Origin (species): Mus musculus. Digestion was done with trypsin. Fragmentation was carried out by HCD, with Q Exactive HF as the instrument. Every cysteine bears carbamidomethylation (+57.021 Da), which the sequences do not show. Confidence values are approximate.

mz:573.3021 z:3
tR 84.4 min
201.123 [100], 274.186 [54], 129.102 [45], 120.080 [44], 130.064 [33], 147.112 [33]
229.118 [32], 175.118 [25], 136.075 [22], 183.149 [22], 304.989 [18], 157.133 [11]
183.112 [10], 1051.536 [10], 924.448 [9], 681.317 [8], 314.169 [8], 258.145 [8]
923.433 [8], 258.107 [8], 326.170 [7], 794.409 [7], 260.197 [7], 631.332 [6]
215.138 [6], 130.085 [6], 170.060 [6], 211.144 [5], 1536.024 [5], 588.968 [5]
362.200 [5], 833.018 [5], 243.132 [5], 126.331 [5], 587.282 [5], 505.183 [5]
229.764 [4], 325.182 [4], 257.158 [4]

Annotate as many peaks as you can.
175.12 y1 +R | 274.19 y2 +V | 681.32 y5 +YED | 794.41 y6 +L | 923.43 y7 +E | 1051.54 y8 +K | 229.12 b2 +DL | 257.16 y2-NH3 | 201.12 a2 | 183.15 int(PI-CO) | 211.14 int(PI) | 215.14 int(EL-CO) | 243.13 int(EL) | 258.15 int(KE) | 326.17 int(LDP) | 136.08 imm Y

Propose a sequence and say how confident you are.
* DLLDPIKELYEDVR, probability 0.99